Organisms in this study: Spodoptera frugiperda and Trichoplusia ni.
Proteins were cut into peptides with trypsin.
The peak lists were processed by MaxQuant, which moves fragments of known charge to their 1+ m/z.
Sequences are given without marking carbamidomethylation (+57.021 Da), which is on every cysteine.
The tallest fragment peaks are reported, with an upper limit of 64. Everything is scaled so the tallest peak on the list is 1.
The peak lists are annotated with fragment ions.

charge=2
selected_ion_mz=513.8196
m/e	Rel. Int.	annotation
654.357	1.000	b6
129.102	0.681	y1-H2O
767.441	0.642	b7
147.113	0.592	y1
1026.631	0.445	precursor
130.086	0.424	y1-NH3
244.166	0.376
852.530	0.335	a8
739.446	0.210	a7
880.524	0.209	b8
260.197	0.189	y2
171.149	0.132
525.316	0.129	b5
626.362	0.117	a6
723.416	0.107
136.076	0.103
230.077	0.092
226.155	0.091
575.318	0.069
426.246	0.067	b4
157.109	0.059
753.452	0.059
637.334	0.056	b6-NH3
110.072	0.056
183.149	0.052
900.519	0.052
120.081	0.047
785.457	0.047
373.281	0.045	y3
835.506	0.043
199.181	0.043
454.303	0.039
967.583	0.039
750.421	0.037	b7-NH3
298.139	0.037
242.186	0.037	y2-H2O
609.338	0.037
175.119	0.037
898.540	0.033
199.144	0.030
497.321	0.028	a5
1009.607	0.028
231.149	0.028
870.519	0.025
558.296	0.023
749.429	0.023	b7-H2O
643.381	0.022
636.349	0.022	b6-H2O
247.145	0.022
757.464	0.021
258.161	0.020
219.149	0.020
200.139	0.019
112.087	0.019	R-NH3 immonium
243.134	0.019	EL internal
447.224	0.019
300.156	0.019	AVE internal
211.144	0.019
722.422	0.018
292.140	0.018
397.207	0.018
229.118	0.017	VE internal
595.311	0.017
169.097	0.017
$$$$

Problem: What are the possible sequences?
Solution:
1. RPTAVELLK - 0.99